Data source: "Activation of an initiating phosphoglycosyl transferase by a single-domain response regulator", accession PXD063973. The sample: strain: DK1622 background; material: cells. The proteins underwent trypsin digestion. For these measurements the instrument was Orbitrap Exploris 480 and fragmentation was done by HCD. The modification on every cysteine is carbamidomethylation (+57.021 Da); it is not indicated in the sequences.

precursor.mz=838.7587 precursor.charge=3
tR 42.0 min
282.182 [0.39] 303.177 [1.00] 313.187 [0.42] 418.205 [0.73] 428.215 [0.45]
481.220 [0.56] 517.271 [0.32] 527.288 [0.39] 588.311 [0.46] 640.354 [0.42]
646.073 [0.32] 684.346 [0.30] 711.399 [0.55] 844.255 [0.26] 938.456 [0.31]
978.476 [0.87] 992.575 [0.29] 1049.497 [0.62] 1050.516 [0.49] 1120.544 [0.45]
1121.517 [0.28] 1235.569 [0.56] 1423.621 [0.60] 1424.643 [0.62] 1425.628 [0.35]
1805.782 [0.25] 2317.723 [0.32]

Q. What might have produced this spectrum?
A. NVVDVLAPALVGMDAADQFAVDQR
Estimated probability: 0.99

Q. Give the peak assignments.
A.
303.177	y2
418.205	y3
517.271	y4
588.311	y5
978.476	y8
1049.497	y9
1120.544	y10
1235.569	y11
1423.621	y13
313.187	b3
428.215	b4
527.288	b5
640.354	b6
711.399	b7
992.575	b10
481.220	y8-NH3++
282.182	internal LAP

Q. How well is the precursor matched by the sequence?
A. Calculated m/z 838.7601 implies an error of -1.7 ppm.